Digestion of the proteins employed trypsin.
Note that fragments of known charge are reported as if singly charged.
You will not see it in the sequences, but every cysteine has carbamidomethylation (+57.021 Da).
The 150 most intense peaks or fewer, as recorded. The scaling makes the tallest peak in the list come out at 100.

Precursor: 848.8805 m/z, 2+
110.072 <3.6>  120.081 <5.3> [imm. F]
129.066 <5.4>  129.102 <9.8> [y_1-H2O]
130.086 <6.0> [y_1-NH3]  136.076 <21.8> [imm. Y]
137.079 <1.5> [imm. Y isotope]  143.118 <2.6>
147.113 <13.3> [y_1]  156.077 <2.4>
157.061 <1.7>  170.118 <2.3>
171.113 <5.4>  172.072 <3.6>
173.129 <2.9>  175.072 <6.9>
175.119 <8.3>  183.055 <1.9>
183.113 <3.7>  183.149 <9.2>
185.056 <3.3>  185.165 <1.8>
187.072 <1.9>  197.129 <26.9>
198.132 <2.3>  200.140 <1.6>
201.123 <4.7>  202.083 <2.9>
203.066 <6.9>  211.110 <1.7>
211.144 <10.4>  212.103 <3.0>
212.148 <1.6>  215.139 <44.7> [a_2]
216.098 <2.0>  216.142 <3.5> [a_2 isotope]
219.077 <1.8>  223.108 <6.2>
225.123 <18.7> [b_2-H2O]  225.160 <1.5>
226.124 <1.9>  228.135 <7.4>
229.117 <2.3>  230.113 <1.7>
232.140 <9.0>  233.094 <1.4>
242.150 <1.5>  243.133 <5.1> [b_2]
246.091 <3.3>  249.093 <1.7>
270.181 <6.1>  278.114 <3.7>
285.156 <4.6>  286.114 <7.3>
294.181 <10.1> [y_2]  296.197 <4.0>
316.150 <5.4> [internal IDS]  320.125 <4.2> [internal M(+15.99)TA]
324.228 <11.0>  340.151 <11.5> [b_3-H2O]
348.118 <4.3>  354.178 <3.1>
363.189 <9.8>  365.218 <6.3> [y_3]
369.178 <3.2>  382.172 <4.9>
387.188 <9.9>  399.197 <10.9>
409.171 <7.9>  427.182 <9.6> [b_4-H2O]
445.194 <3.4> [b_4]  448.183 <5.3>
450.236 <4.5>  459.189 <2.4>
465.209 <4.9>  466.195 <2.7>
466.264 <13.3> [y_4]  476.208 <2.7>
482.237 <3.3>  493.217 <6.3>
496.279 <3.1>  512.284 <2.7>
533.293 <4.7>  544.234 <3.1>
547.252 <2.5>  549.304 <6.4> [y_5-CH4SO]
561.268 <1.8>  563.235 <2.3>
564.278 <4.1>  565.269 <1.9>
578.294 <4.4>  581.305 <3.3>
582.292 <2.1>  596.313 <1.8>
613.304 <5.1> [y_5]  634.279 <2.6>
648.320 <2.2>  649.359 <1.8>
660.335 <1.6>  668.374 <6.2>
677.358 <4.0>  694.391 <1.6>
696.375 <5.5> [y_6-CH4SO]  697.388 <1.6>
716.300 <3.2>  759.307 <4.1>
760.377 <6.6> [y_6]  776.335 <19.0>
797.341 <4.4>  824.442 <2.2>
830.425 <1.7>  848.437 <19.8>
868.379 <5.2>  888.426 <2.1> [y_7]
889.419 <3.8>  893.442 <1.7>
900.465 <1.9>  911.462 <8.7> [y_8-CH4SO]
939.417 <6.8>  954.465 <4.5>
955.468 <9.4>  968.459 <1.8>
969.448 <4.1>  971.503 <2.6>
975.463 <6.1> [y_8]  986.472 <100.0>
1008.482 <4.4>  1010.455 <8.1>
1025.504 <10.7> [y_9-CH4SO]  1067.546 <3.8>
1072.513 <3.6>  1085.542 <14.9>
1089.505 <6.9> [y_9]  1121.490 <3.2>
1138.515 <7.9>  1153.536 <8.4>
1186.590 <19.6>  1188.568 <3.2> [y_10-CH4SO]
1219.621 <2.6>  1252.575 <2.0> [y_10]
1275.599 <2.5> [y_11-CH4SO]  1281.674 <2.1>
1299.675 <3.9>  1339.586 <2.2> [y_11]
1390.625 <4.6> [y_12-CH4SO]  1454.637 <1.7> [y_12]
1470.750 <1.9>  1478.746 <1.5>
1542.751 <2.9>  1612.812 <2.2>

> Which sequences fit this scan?
EIDSYNSQFM(+15.99)TAFK
Reliability: 99%
Could also be: none